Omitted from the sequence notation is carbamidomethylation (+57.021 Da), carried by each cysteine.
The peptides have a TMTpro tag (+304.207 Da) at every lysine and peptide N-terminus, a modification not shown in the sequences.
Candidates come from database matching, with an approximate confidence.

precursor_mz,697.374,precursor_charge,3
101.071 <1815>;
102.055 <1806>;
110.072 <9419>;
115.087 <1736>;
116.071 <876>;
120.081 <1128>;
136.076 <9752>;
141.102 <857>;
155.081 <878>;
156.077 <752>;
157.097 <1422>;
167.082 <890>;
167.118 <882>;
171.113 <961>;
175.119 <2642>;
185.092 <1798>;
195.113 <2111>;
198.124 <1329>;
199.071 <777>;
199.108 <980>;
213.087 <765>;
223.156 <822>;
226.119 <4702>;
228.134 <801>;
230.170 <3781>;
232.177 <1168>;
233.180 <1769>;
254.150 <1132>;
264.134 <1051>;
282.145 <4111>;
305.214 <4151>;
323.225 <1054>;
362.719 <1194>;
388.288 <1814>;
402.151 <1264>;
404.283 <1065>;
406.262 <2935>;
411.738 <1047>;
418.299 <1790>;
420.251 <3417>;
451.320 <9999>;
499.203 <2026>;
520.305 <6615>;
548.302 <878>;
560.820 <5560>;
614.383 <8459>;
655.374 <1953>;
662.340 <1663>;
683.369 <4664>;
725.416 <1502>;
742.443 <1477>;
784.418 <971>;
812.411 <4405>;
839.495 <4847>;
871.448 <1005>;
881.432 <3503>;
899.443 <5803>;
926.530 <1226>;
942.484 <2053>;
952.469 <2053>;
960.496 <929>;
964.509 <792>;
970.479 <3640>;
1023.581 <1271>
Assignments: 451.320 [y1 +K] | 614.383 [y2 +Y] | 742.443 [y3 +Q] | 839.495 [y4 +P] | 420.251 [y4 2+] | 926.530 [y5 +S] | 1023.581 [y6 +P] | 560.820 [y7 2+ +P] | 406.262 [b1 +T] | 520.305 [b2 +N] | 683.369 [b3 +Y] | 812.411 [b4 +E] | 899.443 [b5 +S] | 970.479 [b6 +A] | 725.416 [y3-NH3] | 411.738 [y4-NH3 2+] | 881.432 [b5-H2O] | 952.469 [b6-H2O] | 655.374 [a3] | 784.418 [a4] | 871.448 [a5] | 942.484 [a6] | 157.097 [int(PS-CO)] | 167.082 [int(PS-H2O)] | 167.118 [int(PP-CO)] | 185.092 [int(PS)] | 195.113 [int(PP)] | 198.124 [int(PQ-CO)] | 226.119 [int(PQ)] | 264.134 [int(PPS-H2O)] | 282.145 [int(PPS)] | 101.071 [immonium Q] | 102.055 [immonium E] | 136.076 [immonium Y] | 305.214 [cleaved tag]
Top candidate: TNYESAPPSPQYK - 0.99
PTMs: only the fixed ones
Calculated mass: 2089.0977 Da
Share of listed intensity explained: 71%
Protein: Gamma-glutamylcyclotransferase (GGCT, O75223)
Protein positions: 128-140
Species: Homo sapiens
Observed mass: 2089.100 Da
Peptide ends: one end was not made by the enzyme

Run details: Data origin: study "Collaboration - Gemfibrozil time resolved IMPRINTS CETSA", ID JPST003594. The sample was obtained from Homo sapiens. PC3 cells treated with gemfibrozil or DMSO, heat-challenged at several temperatures, soluble proteins digested, TMT16 labelled and pooled per temperature, fractionated offline, analysed on a Q Exactive. Sample conditions: strain: PC3; fraction: 8. The sample was digested using trypsin. Instrument: Q Exactive (fragmentation by HCD).